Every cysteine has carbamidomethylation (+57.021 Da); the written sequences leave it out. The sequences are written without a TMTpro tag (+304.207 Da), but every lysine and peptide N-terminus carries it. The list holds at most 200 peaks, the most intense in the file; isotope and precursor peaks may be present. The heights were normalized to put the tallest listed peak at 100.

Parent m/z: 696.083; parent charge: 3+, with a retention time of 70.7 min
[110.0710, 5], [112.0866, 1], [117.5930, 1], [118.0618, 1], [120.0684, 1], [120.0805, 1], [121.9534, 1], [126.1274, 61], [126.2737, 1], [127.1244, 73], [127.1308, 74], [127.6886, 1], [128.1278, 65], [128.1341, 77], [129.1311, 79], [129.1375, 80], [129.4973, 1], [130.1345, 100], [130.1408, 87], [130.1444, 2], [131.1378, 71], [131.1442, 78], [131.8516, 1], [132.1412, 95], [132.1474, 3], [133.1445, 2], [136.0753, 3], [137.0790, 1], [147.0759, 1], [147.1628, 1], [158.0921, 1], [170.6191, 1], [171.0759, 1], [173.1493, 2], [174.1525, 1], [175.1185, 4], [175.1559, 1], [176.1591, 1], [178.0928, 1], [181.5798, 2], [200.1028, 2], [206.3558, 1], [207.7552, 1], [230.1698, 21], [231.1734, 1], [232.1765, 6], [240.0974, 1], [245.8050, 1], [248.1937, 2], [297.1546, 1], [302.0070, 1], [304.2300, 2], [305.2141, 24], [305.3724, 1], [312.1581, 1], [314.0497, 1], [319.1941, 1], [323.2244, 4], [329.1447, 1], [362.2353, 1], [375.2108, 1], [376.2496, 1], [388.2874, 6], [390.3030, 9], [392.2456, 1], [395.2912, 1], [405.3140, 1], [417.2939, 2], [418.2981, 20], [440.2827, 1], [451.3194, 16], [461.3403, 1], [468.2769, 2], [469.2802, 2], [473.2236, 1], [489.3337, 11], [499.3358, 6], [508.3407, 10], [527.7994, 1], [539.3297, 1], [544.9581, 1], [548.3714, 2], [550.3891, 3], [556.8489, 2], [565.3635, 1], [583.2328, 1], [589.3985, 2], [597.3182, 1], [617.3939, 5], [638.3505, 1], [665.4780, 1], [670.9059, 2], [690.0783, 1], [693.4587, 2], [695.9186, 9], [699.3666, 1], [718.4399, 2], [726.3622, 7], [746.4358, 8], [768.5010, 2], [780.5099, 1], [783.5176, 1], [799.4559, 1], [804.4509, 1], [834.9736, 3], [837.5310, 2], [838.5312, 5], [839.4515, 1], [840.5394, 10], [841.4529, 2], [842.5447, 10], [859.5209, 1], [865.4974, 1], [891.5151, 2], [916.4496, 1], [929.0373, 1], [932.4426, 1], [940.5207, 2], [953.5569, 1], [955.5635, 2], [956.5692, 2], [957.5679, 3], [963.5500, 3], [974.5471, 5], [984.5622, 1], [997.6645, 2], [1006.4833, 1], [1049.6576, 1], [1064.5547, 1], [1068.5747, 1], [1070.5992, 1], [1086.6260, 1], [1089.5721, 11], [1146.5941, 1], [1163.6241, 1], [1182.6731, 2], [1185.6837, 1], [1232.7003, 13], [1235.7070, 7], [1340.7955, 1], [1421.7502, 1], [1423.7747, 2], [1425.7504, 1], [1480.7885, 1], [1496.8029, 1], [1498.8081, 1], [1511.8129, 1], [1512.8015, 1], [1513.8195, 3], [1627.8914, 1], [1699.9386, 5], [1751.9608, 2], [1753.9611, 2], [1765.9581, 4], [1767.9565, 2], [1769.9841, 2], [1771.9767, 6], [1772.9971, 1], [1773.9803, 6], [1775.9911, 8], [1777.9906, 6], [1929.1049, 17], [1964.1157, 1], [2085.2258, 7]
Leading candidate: LAQELDDGKGK - 99%
PTMs: only the fixed ones
Theoretical neutral mass: 2085.2252 Da
Explained intensity: 79%
Bond coverage: 10 of 10
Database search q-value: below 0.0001
Protein: Phosphoacetylglucosamine mutase (Pgm3, Q9CYR6)
Location: 390-400
Order taken from the database: none
Assignments: 130.13 tag reporter, 132.14 tag reporter, 130.14 tag reporter, 129.14 tag reporter, 129.13 tag reporter, 131.14 tag reporter, 128.13 tag reporter, 127.13 tag reporter, 127.12 tag reporter, 131.14 tag reporter, 128.13 tag reporter, 126.13 tag reporter, 305.21 cleaved tag, 418.30 b1, 451.32 y1, 1089.57 b7, 489.33 b2, 508.34 y2, 390.30 a1, 746.44 b4, 499.34 y4++, 617.39 b3, 974.55 b6, 132.15 tag reporter, 834.97 y10++, 997.66 y4, 130.14 tag reporter, 556.85 y5++, 670.91 y7++, 133.14 tag reporter, 718.44 a4, 589.40 a3, 859.52 b5, 1340.80 y7, 799.46 y9++, 329.14 int(AQE), 690.08 p-H2O+++, 461.34 a2, 1146.59 b8

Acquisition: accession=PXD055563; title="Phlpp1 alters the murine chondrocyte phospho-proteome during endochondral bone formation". The sample was obtained from Mus musculus. The sample: material: chondrocytes; extract: total protein (unenriched); fraction: 06. The digest was prepared with trypsin. The instrument in this experiment was Orbitrap Fusion Lumos.